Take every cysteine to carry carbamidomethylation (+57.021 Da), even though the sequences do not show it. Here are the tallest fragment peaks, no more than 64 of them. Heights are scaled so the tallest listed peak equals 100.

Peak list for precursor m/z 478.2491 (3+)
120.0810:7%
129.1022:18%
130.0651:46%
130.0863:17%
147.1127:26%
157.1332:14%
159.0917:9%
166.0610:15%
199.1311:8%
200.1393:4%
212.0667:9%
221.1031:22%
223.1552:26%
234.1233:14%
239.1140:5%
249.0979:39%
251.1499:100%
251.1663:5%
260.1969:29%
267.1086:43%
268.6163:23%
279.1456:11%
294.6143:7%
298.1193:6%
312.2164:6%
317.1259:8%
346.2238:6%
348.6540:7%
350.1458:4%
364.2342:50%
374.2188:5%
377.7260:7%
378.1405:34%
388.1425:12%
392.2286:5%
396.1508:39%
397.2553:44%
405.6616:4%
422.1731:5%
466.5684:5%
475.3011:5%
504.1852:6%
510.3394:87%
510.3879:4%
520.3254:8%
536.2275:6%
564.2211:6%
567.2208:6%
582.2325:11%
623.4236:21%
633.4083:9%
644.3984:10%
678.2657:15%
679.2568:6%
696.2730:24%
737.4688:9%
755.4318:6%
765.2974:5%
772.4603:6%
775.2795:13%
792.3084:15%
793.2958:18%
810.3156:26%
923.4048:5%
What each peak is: 147.1127 [y1], 260.1969 [y2], 397.2553 [y3], 199.1311 [y3 2+], 510.3394 [y4], 623.4236 [y5], 312.2164 [y5 2+], 737.4688 [y6], 267.1086 [b2], 396.1508 [b3], 582.2325 [b4], 696.2730 [b5], 810.3156 [b6], 405.6616 [b6 2+], 923.4048 [b7], 129.1022 [y1-H2O], 130.0863 [y1-NH3], 249.0979 [b2-H2O], 378.1405 [b3-H2O], 564.2211 [b4-H2O], 678.2657 [b5-H2O], 792.3084 [b6-H2O], 793.2958 [b6-NH3], 239.1140 [a2], 223.1552 [LH-CO internal], 251.1499 [LH internal], 364.2342 [ILH internal], 159.0917 [imm(W)]
Candidates, best first:
1) EHEWNNILHLK (99%)
PTMs: none; Formula: C65H97N19O18; Explained intensity: 69%; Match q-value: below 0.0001; Stretches of unproven order: E1-H2

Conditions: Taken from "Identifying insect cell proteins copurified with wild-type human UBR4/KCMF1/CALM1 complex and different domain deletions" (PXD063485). This sample is of Trichoplusia ni origin. Digestion was done with trypsin. Mass spectrometer: Orbitrap Exploris 480. Fragmentation method: HCD.